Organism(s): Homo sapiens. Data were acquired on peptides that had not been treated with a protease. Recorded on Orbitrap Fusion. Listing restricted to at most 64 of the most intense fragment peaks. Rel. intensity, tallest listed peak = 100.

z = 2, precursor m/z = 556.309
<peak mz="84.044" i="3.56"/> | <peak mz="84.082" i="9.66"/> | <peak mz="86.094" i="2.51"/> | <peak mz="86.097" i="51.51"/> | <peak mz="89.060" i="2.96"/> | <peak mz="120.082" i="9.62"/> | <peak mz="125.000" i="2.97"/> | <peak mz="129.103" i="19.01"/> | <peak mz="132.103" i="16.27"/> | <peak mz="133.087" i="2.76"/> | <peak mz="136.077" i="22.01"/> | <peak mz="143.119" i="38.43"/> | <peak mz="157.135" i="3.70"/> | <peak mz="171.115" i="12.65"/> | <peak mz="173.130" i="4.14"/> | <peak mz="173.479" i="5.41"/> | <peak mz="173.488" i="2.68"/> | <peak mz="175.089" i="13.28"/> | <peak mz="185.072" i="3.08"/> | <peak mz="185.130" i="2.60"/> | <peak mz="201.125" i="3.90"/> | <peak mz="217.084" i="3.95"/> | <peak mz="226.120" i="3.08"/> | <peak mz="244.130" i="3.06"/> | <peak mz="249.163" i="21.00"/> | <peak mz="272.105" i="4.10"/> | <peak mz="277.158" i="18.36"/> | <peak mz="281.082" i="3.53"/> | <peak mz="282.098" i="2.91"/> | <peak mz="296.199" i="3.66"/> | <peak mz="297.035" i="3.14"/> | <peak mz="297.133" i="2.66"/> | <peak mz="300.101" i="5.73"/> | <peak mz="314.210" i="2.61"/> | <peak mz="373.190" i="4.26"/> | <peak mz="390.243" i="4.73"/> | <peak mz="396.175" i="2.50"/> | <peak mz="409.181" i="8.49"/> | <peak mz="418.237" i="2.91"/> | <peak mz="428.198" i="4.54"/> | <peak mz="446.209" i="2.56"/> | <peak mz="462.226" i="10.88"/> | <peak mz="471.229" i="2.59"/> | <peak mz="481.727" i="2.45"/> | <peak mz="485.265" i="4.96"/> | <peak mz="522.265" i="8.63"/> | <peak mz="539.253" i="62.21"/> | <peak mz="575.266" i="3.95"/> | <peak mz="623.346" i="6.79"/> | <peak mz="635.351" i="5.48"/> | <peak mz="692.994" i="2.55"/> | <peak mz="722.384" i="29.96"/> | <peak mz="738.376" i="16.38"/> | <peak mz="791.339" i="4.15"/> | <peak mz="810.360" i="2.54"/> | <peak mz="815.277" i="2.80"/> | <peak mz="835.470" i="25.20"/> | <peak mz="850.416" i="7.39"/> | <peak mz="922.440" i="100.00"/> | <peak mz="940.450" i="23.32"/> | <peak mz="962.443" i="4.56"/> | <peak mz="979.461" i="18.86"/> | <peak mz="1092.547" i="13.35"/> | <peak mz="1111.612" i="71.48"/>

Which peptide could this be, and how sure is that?
YLISILKDM[+15.9949]
Chance of being right: 99%

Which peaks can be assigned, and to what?
84.082 → immonium K-NH3
86.097 → immonium L/I
136.077 → immonium Y
217.084 → y2-CH4SO
249.163 → a2
277.158 → b2
281.082 → y2
296.199 → internal-LIS-H2O
314.210 → internal-LIS
390.243 → b3
409.181 → y3
418.237 → y7++
522.265 → y4
635.351 → y5
722.384 → y6
835.470 → y7

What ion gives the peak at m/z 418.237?
The peak at m/z 418.237 comes from y7++, that is, the last 7 residues (ISILKDM), charge 2+.